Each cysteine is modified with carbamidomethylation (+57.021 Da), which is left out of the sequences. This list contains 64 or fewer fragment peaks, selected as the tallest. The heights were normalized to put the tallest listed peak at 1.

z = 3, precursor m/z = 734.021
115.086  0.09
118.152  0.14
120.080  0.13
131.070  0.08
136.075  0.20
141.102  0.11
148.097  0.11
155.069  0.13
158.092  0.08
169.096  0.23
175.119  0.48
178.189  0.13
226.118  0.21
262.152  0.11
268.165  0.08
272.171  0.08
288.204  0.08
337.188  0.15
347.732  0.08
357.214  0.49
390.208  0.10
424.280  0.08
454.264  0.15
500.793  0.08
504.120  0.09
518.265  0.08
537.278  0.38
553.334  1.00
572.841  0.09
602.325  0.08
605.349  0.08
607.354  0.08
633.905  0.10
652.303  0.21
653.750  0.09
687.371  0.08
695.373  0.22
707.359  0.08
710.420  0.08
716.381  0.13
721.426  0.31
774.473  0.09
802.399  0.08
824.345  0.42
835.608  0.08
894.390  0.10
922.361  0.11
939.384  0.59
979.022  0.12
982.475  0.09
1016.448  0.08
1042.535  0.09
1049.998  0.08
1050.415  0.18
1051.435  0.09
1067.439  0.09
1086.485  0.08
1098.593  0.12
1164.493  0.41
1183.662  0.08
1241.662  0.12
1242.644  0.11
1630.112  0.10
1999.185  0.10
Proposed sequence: (me2)-VTGAPVPAVSEPQDGDDFQSR (prob. 90%)
Intensity explained: 58%
Bonds covered: 13 of 20
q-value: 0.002
Protein's organism: Mus musculus
Observed mass: 2199.041 Da
Explained peaks: 175.119 = y1, 262.152 = y2, 390.208 = y3, 537.278 = y4, 652.303 = y5, 824.345 = y7, 939.384 = y8, 1067.439 = y9, 1164.493 = y10, 357.214 = b4, 454.264 = b5, 553.334 = b6, 721.426 = b8, 158.092 = y1-NH3, 922.361 = y8-NH3, 1050.415 = y9-NH3, 268.165 = b3-H2O, 141.102 = internal AP-CO, 169.096 = internal AP, 226.118 = internal PQ, 120.080 = immonium F

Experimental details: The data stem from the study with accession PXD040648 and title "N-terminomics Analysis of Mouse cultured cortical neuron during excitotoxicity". The sample was sourced from Mus musculus. Recorded for this sample: strain: C57BL/6; material: primary cortical neurons (embryonic, 7 days in vitro); medium: neurobasal medium with B27; extract: N-terminal peptide enrichment (TAILS); fraction: fraction 1. The sample was digested using trypsin. The measurements used LTQ Orbitrap as the mass spectrometer and HCD for fragmentation.